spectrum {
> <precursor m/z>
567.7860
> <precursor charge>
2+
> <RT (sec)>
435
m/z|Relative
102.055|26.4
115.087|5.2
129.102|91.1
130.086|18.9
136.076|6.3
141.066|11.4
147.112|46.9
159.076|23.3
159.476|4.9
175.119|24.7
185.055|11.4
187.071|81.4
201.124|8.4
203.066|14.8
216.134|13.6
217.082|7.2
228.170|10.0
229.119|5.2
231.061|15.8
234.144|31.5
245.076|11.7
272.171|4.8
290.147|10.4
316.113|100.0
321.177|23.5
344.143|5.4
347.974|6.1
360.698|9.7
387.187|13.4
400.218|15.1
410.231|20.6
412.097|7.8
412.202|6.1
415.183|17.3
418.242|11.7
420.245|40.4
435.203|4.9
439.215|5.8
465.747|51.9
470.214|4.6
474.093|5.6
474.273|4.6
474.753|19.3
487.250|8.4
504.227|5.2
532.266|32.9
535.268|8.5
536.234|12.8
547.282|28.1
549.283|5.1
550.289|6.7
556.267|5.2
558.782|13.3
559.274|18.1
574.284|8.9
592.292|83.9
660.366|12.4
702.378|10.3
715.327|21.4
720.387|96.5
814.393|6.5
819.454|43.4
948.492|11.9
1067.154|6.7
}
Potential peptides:
1. ADEVKGDVSSK - secure
Calculated mass: 1133.5564 Da
Mass error: +0.9 ppm
Intensity explained: 80%
Cleavages seen: 10 of 10
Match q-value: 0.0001
Source protein: Uncharacterized protein (AXG93_684s1410, A0A176W8C0)
Protein positions: 492-502
Fragment ions: 147.11 = y1, 234.14 = y2, 321.18 = y3, 420.25 = y4, 535.27 = y5, 592.29 = y6, 720.39 = y7, 360.70 = y7 2+, 819.45 = y8, 410.23 = y8 2+, 948.49 = y9, 474.75 = y9 2+, 532.27 = y10 2+, 187.07 = b2, 316.11 = b3, 415.18 = b4, 715.33 = b7, 814.39 = b8, 129.10 = y1-H2O, 130.09 = y1-NH3, 216.13 = y2-H2O, 574.28 = y6-H2O, 702.38 = y7-H2O, 465.75 = y9-H2O 2+, 159.08 = a2, 387.19 = a4, 558.78 = parent-H2O 2+, 559.27 = parent-NH3 2+, 201.12 = int EV-CO, 217.08 = int DE-CO, 228.17 = int VK, 229.12 = int EV, 245.08 = int DE, 344.14 = int DEV, 400.22 = int VKGD, 102.06 = immonium E

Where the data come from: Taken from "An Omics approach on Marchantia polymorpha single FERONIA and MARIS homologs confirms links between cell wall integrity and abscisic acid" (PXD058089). The material is from Marchantia polymorpha. Recorded for this sample: run type: fraction series; material: thallus with rhizoids; pooled conditions: Tak-1, Tak-2, Mpfer-1, Mpmri-1; extract: strong cation exchange fractionation; fraction: SCX fraction 5. Protease for the digest: trypsin. The mass spectrometer used was Q Exactive Plus, with HCD as the fragmentation method.